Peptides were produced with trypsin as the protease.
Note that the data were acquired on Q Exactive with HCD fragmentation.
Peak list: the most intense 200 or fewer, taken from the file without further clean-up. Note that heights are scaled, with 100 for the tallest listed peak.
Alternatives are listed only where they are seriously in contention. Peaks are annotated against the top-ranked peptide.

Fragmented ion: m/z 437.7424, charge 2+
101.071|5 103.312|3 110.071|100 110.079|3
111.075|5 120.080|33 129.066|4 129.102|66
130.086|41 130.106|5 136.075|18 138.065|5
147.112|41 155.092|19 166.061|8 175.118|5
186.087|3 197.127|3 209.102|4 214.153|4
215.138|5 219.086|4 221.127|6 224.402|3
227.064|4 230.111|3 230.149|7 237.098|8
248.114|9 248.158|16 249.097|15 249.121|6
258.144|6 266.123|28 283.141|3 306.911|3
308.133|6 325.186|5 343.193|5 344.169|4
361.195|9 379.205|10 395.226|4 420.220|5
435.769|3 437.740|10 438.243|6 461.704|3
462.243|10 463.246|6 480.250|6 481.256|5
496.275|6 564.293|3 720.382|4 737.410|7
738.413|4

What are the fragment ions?
* 147.11 = y1+ +K
* 248.16 = y2+ +T
* 395.23 = y3+ +F
* 496.28 = y4+ +T
* 737.41 = y6+ +QI
* 266.12 = b2+ +HQ
* 379.21 = b3+ +I
* 480.25 = b4+ +T
* 129.10 = y1-H2O+
* 130.09 = y1-NH3+
* 230.15 = y2-H2O+
* 720.38 = y6-NH3+
* 248.11 = b2-H2O+
* 249.10 = b2-NH3+
* 361.20 = b3-H2O+
* 462.24 = b4-H2O+
* 437.74 = precursor++
* 197.13 = internal IT-H2O
* 215.14 = internal IT
* 221.13 = internal TF-CO
* 249.12 = internal TF
* 325.19 = internal QIT-H2O
* 343.19 = internal QIT
* 101.07 = immonium Q
* 110.07 = immonium H
* 120.08 = immonium F
* 111.08 = immonium H iso1
* 130.11 = y1-H2O+ iso1
* 438.24 = precursor++ iso1
* 463.25 = b4-H2O+ iso1
* 738.41 = y6+ iso1

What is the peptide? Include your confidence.
HQITFTK
Certainty: very high

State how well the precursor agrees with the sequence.
By calculation the m/z is 437.7427, which means an error of -0.7 ppm.

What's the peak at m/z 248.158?
The identity of the m/z 248.158 peak is y2+: the last 2 residues (TK), charge 1+.

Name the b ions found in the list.
b2, b3 and b4.

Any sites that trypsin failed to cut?
Zero missed sites.